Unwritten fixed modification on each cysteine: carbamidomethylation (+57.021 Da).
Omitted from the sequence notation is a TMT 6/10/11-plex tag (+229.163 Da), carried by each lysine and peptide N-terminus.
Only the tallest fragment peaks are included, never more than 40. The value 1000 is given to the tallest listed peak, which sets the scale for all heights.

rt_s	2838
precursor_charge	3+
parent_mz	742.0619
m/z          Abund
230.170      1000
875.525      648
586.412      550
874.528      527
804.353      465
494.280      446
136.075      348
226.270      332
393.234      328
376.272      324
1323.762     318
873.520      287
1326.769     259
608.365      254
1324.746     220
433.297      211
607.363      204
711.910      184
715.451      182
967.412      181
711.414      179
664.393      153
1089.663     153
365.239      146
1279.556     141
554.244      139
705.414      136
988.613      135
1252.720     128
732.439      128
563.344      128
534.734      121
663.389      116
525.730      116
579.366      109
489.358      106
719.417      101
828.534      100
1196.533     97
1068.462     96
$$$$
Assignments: [(376.272, "y1"), (489.358, "y2"), (586.412, "y3"), (715.451, "y4"), (828.534, "y5"), (804.353, "b6"), (967.412, "b7"), (1068.462, "b8"), (1196.533, "b10"), (1279.556, "b11-H2O"), (136.075, "imm Y"), (230.170, "intact tag")]
Call: SEGGEDYTGATVIEPLK
Certainty: very strong, 99%
Other contenders: -
Formula: C92[13C]8H160N20[15N]2O34 | Mass error: -1.7 ppm | Explained intensity: 37% | Backbone bonds with an ion: 9 of 16 | Source protein: DNA polymerase delta catalytic subunit (POLD1, P28340) | Organism: Homo sapiens

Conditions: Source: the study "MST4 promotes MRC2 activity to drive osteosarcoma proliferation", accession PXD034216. Sample from Homo sapiens. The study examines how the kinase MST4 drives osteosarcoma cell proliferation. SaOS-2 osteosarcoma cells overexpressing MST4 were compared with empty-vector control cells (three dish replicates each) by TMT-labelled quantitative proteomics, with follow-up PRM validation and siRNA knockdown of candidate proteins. Experimental condition: strain: SaOS-2; material: osteosarcoma cells; tmt mix: MST4 overexpression and empty vector control, three replicates each. Protease: trypsin. The fragmentation method was HCD, and the measurements were made on Orbitrap Fusion.